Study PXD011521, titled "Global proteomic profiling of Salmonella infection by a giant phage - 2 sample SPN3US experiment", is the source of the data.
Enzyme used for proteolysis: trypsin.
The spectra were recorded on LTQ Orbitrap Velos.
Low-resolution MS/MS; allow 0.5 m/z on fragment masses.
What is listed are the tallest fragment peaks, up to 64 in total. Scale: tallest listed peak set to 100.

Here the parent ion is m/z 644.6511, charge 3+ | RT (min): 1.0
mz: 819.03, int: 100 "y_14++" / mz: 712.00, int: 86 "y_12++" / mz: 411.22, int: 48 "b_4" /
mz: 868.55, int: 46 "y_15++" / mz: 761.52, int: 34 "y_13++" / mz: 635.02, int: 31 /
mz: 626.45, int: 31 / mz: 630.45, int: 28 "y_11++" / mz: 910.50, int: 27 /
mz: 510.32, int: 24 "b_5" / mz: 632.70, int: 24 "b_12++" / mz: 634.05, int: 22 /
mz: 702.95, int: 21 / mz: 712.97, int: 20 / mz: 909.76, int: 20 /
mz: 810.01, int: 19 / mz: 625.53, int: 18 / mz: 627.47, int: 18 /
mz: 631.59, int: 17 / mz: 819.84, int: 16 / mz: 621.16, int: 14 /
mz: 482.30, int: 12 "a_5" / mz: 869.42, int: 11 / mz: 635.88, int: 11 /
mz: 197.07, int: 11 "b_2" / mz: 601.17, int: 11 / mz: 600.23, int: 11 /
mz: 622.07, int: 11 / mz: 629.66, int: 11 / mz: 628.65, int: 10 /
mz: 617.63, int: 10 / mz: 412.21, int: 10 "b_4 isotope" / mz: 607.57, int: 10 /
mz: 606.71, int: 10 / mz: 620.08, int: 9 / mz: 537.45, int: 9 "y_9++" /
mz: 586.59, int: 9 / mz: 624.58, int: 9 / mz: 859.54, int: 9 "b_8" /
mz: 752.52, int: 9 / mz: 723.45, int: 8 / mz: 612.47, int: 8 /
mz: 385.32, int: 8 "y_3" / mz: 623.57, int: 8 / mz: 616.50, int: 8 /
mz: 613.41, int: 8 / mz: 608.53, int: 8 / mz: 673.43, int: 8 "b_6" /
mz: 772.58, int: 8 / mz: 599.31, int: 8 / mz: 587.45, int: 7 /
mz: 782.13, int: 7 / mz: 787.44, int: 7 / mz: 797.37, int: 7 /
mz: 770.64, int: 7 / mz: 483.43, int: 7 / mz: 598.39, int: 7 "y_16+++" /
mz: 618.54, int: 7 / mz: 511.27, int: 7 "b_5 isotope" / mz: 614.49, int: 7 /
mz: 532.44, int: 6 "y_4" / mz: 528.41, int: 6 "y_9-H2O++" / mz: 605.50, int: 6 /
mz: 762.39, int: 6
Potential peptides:
  (+26)-LGVDVYSVSTDTHFTHK 0.80
Precursor neutral mass: 1930.931 Da